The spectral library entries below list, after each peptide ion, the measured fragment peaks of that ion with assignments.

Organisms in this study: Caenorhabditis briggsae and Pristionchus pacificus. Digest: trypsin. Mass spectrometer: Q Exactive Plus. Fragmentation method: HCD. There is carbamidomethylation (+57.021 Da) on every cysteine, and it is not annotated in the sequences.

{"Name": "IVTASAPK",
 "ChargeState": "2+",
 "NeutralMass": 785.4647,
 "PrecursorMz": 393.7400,
 "mz": [687.296, 673.389, 655.381, 630.289, 616.343, 602.326, 574.320, 573.359, 556.313, 515.293, 473.272, 467.226, 442.261, 402.235, 385.725, 384.733, 359.203, 357.213, 350.641, 342.129, 338.181, 335.187, 328.699, 328.192, 315.204, 313.151, 244.166, 226.155, 213.160, 201.124, 189.087, 185.165, 175.119, 173.129, 173.093, 171.113, 159.077, 157.134, 147.113, 143.118, 136.076, 131.082, 130.087, 129.103, 120.081, 117.103, 115.087, 115.051, 110.072, 102.055, 101.072, 96.465, 87.056, 86.097, 84.082, 84.045, 74.061, 72.082, 70.066, 69.071, 67.627, 63.814, 56.050, 55.055],
 "rel": [4, 8, 2, 4, 5, 2, 48, 2, 1, 2, 5, 3, 2, 4, 5, 5, 3, 2, 1, 2, 3, 3, 3, 2, 2, 2, 26, 4, 22, 2, 2, 67, 6, 2, 3, 4, 5, 4, 8, 4, 10, 4, 4, 17, 7, 2, 1, 1, 4, 2, 2, 2, 2, 100, 14, 6, 12, 42, 11, 4, 8, 2, 2, 1],
 "assignment": ["", "y7", "y7-H2O", "", "", "", "y6", "", "y6-H2O", "", "y5", "", "", "y4", "", "parent-H2O++", "", "", "", "", "", "", "", "y7-H2O++", "y3", "", "y2", "y2-H2O", "b2", "internal VT", "", "a2", "", "internal VT-CO", "internal TA", "", "internal AS", "", "y1", "", "", "internal AS-CO", "y1-NH3", "y1-H2O", "", "", "", "", "", "", "", "", "", "immonium L/I", "immonium K-NH3", "", "immonium T", "immonium V", "immonium P", "", "", "", "", ""]}
Confidence in the match: confident, 99%